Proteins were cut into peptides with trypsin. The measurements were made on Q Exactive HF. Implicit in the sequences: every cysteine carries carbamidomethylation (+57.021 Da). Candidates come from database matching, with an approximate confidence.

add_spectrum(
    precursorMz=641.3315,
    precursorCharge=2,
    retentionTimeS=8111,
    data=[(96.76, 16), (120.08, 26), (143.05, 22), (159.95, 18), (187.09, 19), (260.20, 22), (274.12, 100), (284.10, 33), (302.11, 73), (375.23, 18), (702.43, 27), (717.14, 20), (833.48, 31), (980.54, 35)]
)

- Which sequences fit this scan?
  1. DWFMTLIDLK (very strong, 99%)

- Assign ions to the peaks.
  - a_2, 274.12
- b_2, 302.11
- y_8, 980.54
- b_2-H2O, 284.10
- y_7, 833.48
- y_6, 702.43
- F immonium, 120.08
- y_2, 260.20
- y_3, 375.23

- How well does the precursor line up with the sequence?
  Compared with the calculated m/z (641.3310), the error amounts to +0.7 ppm.

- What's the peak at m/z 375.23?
  That peak, m/z 375.23, is y_3: the last 3 residues (DLK), charge 1+.

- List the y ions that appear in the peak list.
  y2, y3, y6, y7 and y8.

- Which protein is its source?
  Alpha-1,4 glucan phosphorylase (glgP, A0AAX1K2T9), residues 699 to 708.